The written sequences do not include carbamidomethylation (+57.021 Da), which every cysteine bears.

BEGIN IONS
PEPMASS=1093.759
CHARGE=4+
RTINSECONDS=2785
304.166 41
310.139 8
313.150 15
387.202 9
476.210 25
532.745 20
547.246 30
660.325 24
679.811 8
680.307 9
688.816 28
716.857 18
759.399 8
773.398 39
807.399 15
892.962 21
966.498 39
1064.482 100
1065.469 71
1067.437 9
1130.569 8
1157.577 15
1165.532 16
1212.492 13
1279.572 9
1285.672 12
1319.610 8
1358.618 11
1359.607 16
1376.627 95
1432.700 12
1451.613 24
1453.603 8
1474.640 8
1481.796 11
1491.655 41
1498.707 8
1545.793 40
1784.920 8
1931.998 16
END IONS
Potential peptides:
* IM(ox)KPPHGCPLGDLLPAAFPETFCESVDPNTPCFLAGDER	strong
Mods: oxidation on M2
Calculated mass: 4371.0109 Da
Backbone bonds with an ion: 14 of 38
Source protein: Peroxidase (PMEA_00003783, A0AAU9WDK4)
Location: 371-409
Measured neutral mass: 4371.007 Da
Order not shown by the fragments: I1-C8, P9-L13, P15-A17, P19-V26, P31-C32, G36-R39
Identified fragments: b8+++ 313.150; PAAF internal 387.202; y4 476.210; y9++ 532.745; y5 547.246; y6 660.325; y12-H2O++ 679.811; y12-NH3++ 680.307; y12++ 688.816; b13++ 716.857; b7-H2O 759.399; b14++ 773.398; y7 807.399; b17++ 892.962; b18++ 966.498; y9 1064.482; y10 1165.532; y11 1279.572; y12-H2O 1358.618; y12-NH3 1359.607; y12 1376.627; b13 1432.700; b14-CH4SO 1481.796; y13 1491.655; b27++ 1498.707; b14 1545.793; b17 1784.920; b18 1931.998

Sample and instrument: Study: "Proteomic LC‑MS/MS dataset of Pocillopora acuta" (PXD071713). Taxon: Pocillopora acuta. Recorded for this sample: material: whole larvae (pool of 10); time: stage 4 settler. The proteins were cleaved with trypsin. These are HCD spectra acquired on Q Exactive HF.